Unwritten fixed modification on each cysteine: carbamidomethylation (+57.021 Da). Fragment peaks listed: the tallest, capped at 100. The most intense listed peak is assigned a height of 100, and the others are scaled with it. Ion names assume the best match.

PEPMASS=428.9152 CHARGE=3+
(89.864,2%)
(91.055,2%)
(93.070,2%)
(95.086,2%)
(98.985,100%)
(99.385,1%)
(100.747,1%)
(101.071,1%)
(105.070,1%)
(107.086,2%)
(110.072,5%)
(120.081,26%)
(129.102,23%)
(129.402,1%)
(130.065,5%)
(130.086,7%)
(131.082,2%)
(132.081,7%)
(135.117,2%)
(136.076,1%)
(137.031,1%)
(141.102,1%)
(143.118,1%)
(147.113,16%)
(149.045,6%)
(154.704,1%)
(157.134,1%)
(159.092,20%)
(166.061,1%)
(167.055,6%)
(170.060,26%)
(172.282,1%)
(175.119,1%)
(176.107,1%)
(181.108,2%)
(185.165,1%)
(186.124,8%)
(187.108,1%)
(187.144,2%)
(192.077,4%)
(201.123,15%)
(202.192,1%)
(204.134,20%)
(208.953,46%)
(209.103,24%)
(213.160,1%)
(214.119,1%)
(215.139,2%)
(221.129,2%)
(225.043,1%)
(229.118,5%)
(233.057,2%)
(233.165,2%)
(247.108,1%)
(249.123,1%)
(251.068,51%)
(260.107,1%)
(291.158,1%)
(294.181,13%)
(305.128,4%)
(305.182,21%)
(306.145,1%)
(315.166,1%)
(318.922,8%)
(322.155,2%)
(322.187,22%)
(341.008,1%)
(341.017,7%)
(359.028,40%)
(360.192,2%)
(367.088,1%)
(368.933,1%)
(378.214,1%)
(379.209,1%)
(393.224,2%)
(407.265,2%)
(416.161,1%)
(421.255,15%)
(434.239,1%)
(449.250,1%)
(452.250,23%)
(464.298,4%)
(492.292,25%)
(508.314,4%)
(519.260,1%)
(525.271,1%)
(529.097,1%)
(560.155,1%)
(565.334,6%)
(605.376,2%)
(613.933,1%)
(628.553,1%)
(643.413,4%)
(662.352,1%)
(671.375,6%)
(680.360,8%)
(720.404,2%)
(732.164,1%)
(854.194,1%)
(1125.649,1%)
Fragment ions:
  120.081 immonium F
  492.292 b5
  209.103 b2
  129.102 y1-H2O
  452.250 y4
  322.187 b3
  305.182 y3
  204.134 y2
  147.113 y1
  421.255 b4
  186.124 y2-H2O
  680.360 y6
  130.086 y1-NH3
  565.334 y5
  110.072 immonium H
  464.298 a5
  720.404 b7
  181.108 a2
  605.376 b6
  662.352 y6-H2O
  434.239 y4-H2O
  187.108 y2-NH3
  306.145 FTG internal
Peptide: AHIVAIDIFTGK
Certainty: 99%
Could also be: none found
Modifications: none
Formula: C60H97N15O16
Order taken from the database: A1-H2

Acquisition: Digestion was done with trypsin. Spectra were acquired on Q Exactive.